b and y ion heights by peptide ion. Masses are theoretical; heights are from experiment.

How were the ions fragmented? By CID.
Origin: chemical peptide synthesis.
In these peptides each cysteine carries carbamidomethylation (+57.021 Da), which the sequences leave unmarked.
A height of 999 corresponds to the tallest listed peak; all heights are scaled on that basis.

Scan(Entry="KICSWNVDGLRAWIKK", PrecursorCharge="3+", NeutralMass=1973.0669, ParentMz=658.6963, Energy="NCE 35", peaks=[(914.59, 999, "y7"), (923.49, 719, "y15 2+"), (866.95, 699, "y14 2+"), (850.44, 529, "b14 2+"), (486.31, 500, "y8 2+"), (1003.47, 240, "b8"), (786.94, 200, "y13 2+"), (793.90, 140, "b13 2+"), (743.42, 50, "y12 2+"), (971.61, 50, "y8"), (650.38, 40, "y11 2+"), (275.21, 30, "y2"), (242.19, 20, "b2"), (593.36, 20, "y10 2+"), (700.86, 20, "b12 2+"), (789.37, 20, "b6"), (888.44, 20, "b7"), (1086.64, 20, "y9"), (645.41, 10, "y5"), (675.33, 10, "b5"), (1586.79, 10, "b13")])

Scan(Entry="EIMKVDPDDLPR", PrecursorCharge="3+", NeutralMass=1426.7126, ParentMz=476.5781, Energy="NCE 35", peaks=[(356.68, 999, "y6 2+"), (464.73, 987, "b8 2+"), (527.78, 397, "y9 2+"), (463.73, 361, "y8 2+"), (500.28, 301, "y4"), (272.17, 253, "y2"), (593.30, 241, "y10 2+"), (414.20, 229, "y7 2+"), (712.36, 132, "y6"), (385.26, 120, "y3"), (615.31, 108, "y5"), (250.65, 60, "y4 2+"), (175.12, 24, "y1"), (522.24, 24, "b9 2+"), (601.34, 24, "b5"), (243.13, 12, "b2"), (374.17, 12, "b3"), (627.31, 12, "b11 2+")])

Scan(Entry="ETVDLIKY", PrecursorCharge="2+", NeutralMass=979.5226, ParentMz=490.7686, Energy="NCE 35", peaks=[(310.18, 999, "y2"), (182.08, 310, "y1"), (423.26, 270, "y3"), (799.46, 160, "b7"), (651.37, 140, "y5"), (671.36, 120, "b6"), (536.34, 100, "y4"), (750.44, 70, "y6"), (375.72, 30, "y6 2+"), (231.10, 20, "b2"), (400.23, 20, "b7 2+"), (558.28, 20, "b5"), (426.25, 10, "y7 2+")])

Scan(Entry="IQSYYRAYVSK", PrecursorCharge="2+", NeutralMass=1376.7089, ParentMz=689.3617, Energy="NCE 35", peaks=[(1136.57, 999, "y9"), (1144.58, 909, "b9"), (632.82, 470, "y10 2+"), (234.14, 280, "y2"), (568.79, 270, "y9 2+"), (1231.61, 270, "b10"), (1045.51, 250, "b8"), (242.15, 140, "b2"), (886.48, 130, "y7"), (333.21, 120, "y3"), (572.79, 110, "b9 2+"), (1049.54, 110, "y8"), (811.41, 90, "b6"), (723.41, 70, "y6"), (882.45, 70, "b7"), (567.31, 60, "y5"), (496.28, 40, "y4"), (329.18, 30, "b3"), (443.74, 30, "y7 2+"), (525.27, 30, "y8 2+"), (1264.63, 30, "y10"), (616.31, 20, "b10 2+"), (655.31, 20, "b5")])

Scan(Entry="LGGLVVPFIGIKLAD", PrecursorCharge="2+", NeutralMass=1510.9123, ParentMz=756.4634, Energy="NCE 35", peaks=[(973.57, 999, "y9"), (1171.71, 370, "y11"), (1072.64, 300, "y10"), (539.36, 260, "b6"), (729.45, 190, "y7"), (689.94, 170, "b14 2+"), (440.29, 150, "b5"), (953.58, 130, "b10"), (559.34, 120, "y5"), (783.48, 120, "b8"), (699.92, 110, "y14 2+"), (616.37, 80, "y6"), (896.56, 70, "b9"), (1066.67, 70, "b11"), (446.26, 60, "y4"), (654.43, 60, "b13 2+"), (1194.76, 60, "b12"), (341.22, 40, "b4"), (586.36, 40, "y11 2+"), (642.90, 40, "y12 2+"), (671.41, 40, "y13 2+"), (228.13, 30, "b3"), (597.88, 30, "b12 2+"), (536.82, 20, "y10 2+"), (876.52, 20, "y8"), (318.17, 10, "y3"), (487.29, 10, "y9 2+"), (636.41, 10, "b7"), (1284.79, 10, "y12")])

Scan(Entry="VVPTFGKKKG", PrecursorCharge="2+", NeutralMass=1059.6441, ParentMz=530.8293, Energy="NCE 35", peaks=[(431.76, 999, "y8 2+"), (862.51, 130, "y8"), (493.31, 60, "b9 2+"), (199.14, 20, "b2"), (857.52, 20, "b8"), (481.30, 10, "y9 2+")])